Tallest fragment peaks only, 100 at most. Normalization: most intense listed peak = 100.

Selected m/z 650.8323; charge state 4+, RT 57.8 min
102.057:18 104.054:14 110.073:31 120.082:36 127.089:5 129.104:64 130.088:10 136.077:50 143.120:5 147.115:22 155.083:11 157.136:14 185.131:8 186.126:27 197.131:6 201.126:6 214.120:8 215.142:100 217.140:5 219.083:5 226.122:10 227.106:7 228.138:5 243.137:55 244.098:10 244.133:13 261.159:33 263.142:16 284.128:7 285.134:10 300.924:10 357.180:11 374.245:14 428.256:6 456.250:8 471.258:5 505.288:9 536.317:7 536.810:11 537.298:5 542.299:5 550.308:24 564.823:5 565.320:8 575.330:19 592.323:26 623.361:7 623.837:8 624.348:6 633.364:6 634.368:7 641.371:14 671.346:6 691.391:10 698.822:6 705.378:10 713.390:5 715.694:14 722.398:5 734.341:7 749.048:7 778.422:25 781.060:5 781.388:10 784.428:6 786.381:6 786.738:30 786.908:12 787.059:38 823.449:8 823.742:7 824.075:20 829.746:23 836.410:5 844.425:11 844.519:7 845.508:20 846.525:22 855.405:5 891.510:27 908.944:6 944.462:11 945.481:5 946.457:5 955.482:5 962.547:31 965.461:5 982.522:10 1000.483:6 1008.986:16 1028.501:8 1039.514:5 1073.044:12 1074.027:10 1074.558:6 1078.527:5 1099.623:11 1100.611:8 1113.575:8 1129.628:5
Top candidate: LENVKEAEDYYFHALSVSMLNK [very strong, 99%]
Modified residues: none | Elemental formula: C117H178N28O37S | Precursor error: +14.3 ppm | Explained intensity: 67% | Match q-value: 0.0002 | Protein match: Helix-turn-helix transcriptional regulator (RAK27_03760, A0AAW9JW89) | Residues: 252-273 | Neutral mass: 2599.300 Da | Order not fixed by the main ion series: none
Fragment assignments:
147.115	y1
261.159	y2
374.245	y3
505.288	y4
592.323	y5
691.391	y6
778.422	y7
891.510	y8
962.547	y9
550.308	y10++
623.837	y11++
705.378	y12++
786.908	y13++
844.425	y14++
908.944	y15++
944.462	y16++
1008.986	y17++
1073.044	y18++
715.694	y18+++
786.738	y20+++
829.746	y21+++
243.137	b2
357.180	b3
456.250	b4
713.390	b6
784.428	b7
1028.501	b9
855.405	b14++
129.104	y1-H2O
130.088	y1-NH3
244.133	y2-NH3
1000.483	y17-NH3++
1113.575	y19-H2O++
946.457	b16-H2O++
1039.514	b18-H2O++
215.142	a2
428.256	a4
157.136	int AL-CO
185.131	int AL
186.126	int NV-CO
201.126	int LS
214.120	int NV
219.083	int SM
228.138	int LN
244.098	int EN
102.057	immonium E
104.054	immonium M
110.073	immonium H
120.082	immonium F
136.077	immonium Y

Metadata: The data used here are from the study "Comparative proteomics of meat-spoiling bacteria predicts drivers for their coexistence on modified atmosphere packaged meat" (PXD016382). Sample conditions: material: bacterial cells; medium: meat simulation medium; time: exponential growth phase. Proteins were digested with trypsin. For these measurements the instrument was Q Exactive HF-X and fragmentation was done by HCD.